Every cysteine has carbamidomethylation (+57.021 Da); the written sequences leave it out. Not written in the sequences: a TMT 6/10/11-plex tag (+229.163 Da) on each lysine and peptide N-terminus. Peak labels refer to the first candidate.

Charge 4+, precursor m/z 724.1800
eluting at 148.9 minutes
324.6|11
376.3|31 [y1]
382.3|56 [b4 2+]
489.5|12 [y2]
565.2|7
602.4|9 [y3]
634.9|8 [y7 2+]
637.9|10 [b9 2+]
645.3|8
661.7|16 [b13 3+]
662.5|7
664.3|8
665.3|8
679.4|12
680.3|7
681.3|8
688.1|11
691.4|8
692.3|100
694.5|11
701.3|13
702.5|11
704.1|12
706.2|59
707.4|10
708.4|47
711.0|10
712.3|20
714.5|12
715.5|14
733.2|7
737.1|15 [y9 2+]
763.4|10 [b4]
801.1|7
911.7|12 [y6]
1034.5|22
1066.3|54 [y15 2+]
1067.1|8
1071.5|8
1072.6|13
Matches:
* RFDDPGLMLM(+15.99)GFKPLVLLK, probability 70%
* RFDDPGLM(+15.99)LMGFKPLVLLK, probability 25%
Positional isomers that this scan does not fully resolve.
Source protein: X-ray repair cross-complementing protein 6 (XRCC6, P12956); Location: 339-357

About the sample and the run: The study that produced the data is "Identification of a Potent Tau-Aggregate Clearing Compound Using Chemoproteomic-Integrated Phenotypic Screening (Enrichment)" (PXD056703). Taxon: Homo sapiens. Sample details: strain: SH-SY5Y; material: cell lysate; extract: streptavidin enrichment of probe-labelled proteins. The protease used was trypsin. Instrument used: Orbitrap Fusion Lumos. Fragmentation used: CID. Fragment m/z values are accurate only to about 0.5.